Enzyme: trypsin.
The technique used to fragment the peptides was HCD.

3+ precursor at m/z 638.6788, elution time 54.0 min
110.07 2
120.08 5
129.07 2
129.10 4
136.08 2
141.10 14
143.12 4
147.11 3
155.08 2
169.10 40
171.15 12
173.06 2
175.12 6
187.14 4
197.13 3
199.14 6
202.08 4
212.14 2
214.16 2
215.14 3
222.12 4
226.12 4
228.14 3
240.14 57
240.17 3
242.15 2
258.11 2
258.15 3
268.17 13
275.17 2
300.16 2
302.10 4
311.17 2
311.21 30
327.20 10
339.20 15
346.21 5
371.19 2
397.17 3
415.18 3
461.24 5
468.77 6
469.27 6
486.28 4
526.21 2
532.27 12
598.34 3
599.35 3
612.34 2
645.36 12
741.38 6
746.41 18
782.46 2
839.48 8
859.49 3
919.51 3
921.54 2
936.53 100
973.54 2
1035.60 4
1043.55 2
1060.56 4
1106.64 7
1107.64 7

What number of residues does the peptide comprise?
Number of residues: 18.

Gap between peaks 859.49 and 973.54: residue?
Difference 114.05, in line with asparagine (N) (residue mass 114.04).

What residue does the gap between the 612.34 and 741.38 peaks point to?
The residue matching the gap of 129.04 is glutamate (E), residue mass 129.04.

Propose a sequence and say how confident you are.
VVQLGDEISNLTLADAQK 99%

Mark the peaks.
147.11 [y1], 275.17 [y2], 346.21 [y3], 461.24 [y4], 532.27 [y5], 645.36 [y6], 746.41 [y7], 859.49 [y8], 973.54 [y9], 1060.56 [y10], 199.14 [b2], 327.20 [b3], 612.34 [b6], 741.38 [b7], 129.10 [y1-H2O], 258.15 [y2-NH3], 1043.55 [y10-NH3], 171.15 [a2], 258.11 [int ADA], 300.16 [int LAD], 302.10 [int GDE], 371.19 [int LADA], 415.18 [int LGDE]
Looks chimeric with: APAVPGALFLYR, charge 2, m/z 637.87; its peaks: 169.10 [b2], 175.12 [y1], 240.14 [b3], 339.20 [b4], 598.34 [y4], 782.46 [y6], 839.48 [y7], 936.53 [y8], 1035.60 [y9], 1106.64 [y10]